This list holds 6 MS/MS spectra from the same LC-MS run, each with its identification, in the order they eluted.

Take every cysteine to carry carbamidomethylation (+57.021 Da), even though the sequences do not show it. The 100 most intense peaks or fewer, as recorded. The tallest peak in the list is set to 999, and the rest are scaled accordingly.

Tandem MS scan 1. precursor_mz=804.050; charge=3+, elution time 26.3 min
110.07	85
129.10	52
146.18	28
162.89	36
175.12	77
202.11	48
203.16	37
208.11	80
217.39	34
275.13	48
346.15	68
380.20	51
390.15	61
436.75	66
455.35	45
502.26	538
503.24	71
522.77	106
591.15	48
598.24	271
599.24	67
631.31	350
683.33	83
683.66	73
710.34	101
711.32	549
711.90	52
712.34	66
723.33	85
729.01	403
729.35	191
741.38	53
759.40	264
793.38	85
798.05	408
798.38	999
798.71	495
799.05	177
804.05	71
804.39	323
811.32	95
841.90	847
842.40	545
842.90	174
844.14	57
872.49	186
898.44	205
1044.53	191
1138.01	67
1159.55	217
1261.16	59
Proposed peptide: QPHHDLPPGGSQDGDLKEPTER
Reliability: high
Interpreted peaks:
imm H: 110.07
y1: 175.12
b2-H2O: 208.11
int HH: 275.13
b3-NH3: 346.15
y6²⁺: 380.20
int HHD: 390.15
y7²⁺: 436.75
y4: 502.26
y9²⁺: 522.77
b5-NH3: 598.24
b5-NH3 13C: 599.24
y5: 631.31
y19³⁺: 683.33
y19³⁺ 13C: 683.66
b6-H2O: 710.34
b6-NH3: 711.32
y20³⁺: 729.01
y20³⁺ 13C: 729.35
y6-H2O: 741.38
y6: 759.40
y15²⁺: 793.38
parent-H2O³⁺: 798.05
parent-NH3³⁺: 798.38
parent-NH3³⁺ 13C: 798.71
parent-NH3³⁺ 13C2: 799.05
parent³⁺: 804.05
y16²⁺: 841.90
y16²⁺ 13C: 842.40
y16²⁺ 13C2: 842.90
y7: 872.49
y17²⁺: 898.44
y9: 1044.53
y10: 1159.55

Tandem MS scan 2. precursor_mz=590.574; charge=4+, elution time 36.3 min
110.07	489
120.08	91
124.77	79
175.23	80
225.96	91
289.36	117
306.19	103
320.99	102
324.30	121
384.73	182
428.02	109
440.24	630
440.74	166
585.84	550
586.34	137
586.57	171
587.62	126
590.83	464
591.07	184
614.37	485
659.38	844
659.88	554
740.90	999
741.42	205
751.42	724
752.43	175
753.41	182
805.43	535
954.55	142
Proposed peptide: TTARIAHQYFAQLSALQRQR
Reliability: high
Interpreted peaks:
imm H: 110.07
imm F: 120.08
b8²⁺: 440.24
b8²⁺ 13C: 440.74
y10²⁺: 585.84
y10²⁺ 13C: 586.34
b6: 614.37
y11²⁺: 659.38
y11²⁺ 13C: 659.88
y12²⁺: 740.90
b7: 751.42
b7 13C: 752.43
y19³⁺: 753.41
y8-NH3: 954.55

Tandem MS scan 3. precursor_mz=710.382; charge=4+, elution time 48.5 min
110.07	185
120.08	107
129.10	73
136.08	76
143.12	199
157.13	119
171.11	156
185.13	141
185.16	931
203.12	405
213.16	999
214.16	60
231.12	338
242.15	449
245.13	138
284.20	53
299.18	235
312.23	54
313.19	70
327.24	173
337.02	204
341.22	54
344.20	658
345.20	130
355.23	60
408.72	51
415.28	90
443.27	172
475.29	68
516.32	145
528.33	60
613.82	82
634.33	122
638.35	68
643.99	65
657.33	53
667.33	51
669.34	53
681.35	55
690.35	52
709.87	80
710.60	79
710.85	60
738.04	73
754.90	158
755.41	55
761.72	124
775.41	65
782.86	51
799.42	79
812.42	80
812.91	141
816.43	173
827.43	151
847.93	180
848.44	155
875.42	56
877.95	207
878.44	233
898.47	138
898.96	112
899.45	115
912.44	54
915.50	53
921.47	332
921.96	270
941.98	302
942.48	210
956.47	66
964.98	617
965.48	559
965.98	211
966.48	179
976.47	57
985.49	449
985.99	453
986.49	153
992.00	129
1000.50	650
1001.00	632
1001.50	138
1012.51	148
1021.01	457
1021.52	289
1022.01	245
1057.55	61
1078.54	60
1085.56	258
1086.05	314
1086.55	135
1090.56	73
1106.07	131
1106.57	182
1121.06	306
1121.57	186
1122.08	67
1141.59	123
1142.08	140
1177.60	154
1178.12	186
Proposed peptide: (+42.01)-VLMVLAGLASSTADIQHNTVHYGSALK
Reliability: high
Interpreted peaks:
imm H: 110.07
y1-H2O: 129.10
imm Y: 136.08
int LAG: 242.15
int VLA: 284.20
int AGLA: 313.19
int VLAG: 341.22
int LMV: 344.20
int LMV 13C: 345.20
int LAGL: 355.23
y5: 475.29
y11²⁺: 613.82
y6: 638.35
y19³⁺: 667.33
y12-NH3²⁺: 669.34
y7: 775.41
y15²⁺: 827.43
y16²⁺: 877.95
y17-H2O²⁺: 912.44
y17²⁺: 921.47
y18-NH3²⁺: 956.47
y18²⁺: 964.98
y18²⁺ 13C: 965.48
y18²⁺ 13C2: 965.98
y18²⁺ 13C3: 966.48
y19-NH3²⁺: 992.00
y19²⁺: 1000.50
y19²⁺ 13C: 1001.00
y19²⁺ 13C2: 1001.50
y21²⁺: 1085.56
y22²⁺: 1121.06
y22²⁺ 13C: 1121.57
y22²⁺ 13C2: 1122.08
y23²⁺: 1177.60

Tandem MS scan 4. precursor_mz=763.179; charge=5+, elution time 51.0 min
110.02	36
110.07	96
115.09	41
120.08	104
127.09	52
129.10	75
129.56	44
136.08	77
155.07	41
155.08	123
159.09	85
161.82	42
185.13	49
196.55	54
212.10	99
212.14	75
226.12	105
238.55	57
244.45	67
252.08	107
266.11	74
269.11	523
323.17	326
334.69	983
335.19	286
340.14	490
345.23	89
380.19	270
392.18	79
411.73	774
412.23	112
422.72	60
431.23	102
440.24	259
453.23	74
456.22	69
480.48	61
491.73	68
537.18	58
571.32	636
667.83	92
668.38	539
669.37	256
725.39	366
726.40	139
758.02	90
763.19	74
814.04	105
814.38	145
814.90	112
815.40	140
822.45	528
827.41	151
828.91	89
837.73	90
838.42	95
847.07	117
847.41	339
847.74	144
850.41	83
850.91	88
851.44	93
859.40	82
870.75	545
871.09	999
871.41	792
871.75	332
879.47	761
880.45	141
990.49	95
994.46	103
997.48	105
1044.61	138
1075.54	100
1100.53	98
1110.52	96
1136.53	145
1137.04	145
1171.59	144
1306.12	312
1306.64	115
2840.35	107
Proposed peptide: MHAISGWQAFFPMHFQAFHPAVAPPQGPGPPELGR selected as M+1
Reliability: high
Interpreted peaks:
imm H: 110.07
imm F: 120.08
int GP-CO: 127.09
int GP: 155.08
imm W: 159.09
int AI: 185.13
int GPG: 212.10
int PQ: 226.12
b2: 269.11
int PPQ: 323.17
y6²⁺: 334.69
y6²⁺ 13C: 335.19
b3: 340.14
y3: 345.23
int PPQG: 380.19
b7²⁺: 392.18
y8²⁺: 411.73
y8²⁺ 13C: 412.23
y9-H2O²⁺: 431.23
y9²⁺: 440.24
b4: 453.23
b8²⁺: 456.22
b9²⁺: 491.73
y5: 571.32
y6: 668.38
y7: 725.39
y7 13C: 726.40
b19³⁺: 758.02
b21³⁺: 814.04
b21³⁺ 13C: 814.38
y8: 822.45
b22³⁺: 847.07
b22³⁺ 13C: 847.41
b22³⁺ 13C2: 847.74
b23³⁺: 870.75
b23³⁺ 13C: 871.09
b23³⁺ 13C2: 871.41
b23³⁺ 13C3: 871.75
y9: 879.47
y10-NH3: 990.49
b17²⁺: 994.46
b19²⁺: 1136.53
b19²⁺ 13C: 1137.04

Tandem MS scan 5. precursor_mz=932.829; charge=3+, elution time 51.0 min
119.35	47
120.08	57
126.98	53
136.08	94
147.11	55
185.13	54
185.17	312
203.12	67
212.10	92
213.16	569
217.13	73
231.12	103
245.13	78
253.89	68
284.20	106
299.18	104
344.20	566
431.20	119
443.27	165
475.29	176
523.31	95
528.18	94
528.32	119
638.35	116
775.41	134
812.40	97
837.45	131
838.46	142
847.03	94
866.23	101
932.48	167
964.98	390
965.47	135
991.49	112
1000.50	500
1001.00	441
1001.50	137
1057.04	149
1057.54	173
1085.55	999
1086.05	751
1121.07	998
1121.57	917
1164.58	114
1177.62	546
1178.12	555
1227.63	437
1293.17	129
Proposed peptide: VLMVLAGLASSTADIQHNTVHYGSALK
Reliability: high
Interpreted peaks:
imm Y: 136.08
y1: 147.11
int LA: 185.13
a2: 185.17
int MV-CO: 203.12
b2: 213.16
int LM-CO: 217.13
int MV: 231.12
int LM: 245.13
int VLA: 284.20
b3: 344.20
b4: 443.27
y5: 475.29
y6: 638.35
y7: 775.41
y18²⁺: 964.98
y19-H2O²⁺: 991.49
y19²⁺: 1000.50
y19²⁺ 13C: 1001.00
y19²⁺ 13C2: 1001.50
y20²⁺: 1057.04
y20²⁺ 13C: 1057.54
y21²⁺: 1085.55
y21²⁺ 13C: 1086.05
y22²⁺: 1121.07
y22²⁺ 13C: 1121.57
y23²⁺: 1177.62
y23²⁺ 13C: 1178.12

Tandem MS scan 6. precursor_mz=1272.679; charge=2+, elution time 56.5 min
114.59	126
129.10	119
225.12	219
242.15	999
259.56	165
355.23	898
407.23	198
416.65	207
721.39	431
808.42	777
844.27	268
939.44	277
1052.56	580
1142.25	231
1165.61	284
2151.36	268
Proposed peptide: LQLLNPEIEAEQILMSPNSYIK selected as M+1
Reliability: high
Interpreted peaks:
y1-H2O: 129.10
b2-NH3: 225.12
b2: 242.15
b3: 355.23
y6: 721.39
y7: 808.42
y9: 1052.56
y10: 1165.61

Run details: Source species: Homo sapiens. The protease used was trypsin. The method of fragmentation was HCD.